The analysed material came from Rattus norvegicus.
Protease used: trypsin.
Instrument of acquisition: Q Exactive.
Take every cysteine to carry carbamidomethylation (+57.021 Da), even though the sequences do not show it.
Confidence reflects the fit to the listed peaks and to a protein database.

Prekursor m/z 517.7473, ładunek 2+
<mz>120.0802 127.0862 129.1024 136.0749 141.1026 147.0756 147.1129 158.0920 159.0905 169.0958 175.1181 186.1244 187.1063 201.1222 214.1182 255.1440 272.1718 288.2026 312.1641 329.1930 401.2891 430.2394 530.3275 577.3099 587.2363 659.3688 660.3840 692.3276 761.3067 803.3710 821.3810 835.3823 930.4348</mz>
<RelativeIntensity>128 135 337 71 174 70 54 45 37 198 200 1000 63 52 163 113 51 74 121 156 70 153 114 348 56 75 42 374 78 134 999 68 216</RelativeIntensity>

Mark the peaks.
175.12 = y1 | 272.17 = y2 | 329.19 = y3 | 430.24 = y4 | 577.31 = y5 | 692.33 = y6 | 821.38 = y7 | 214.12 = b2 | 158.09 = y1-NH3 | 255.14 = y2-NH3 | 312.16 = y3-NH3 | 803.37 = y7-H2O | 587.24 = b5-H2O | 186.12 = a2 | 120.08 = F immonium

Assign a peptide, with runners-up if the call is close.
NVEDFTGPR
Chance of being right: 0.99

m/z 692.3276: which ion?
The peak at m/z 692.3276 is assigned to y6, which represents the last 6 residues (DFTGPR), charge 1+.

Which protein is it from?
Signal peptidase complex subunit 3 (rCG_59085, A6JPH3), residues 50 to 58 (other genes whose proteins hold it: 1).

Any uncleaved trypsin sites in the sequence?
None were missed.

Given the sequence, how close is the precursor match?
Referenced to the computed m/z of 517.7487, the error is -2.7 ppm.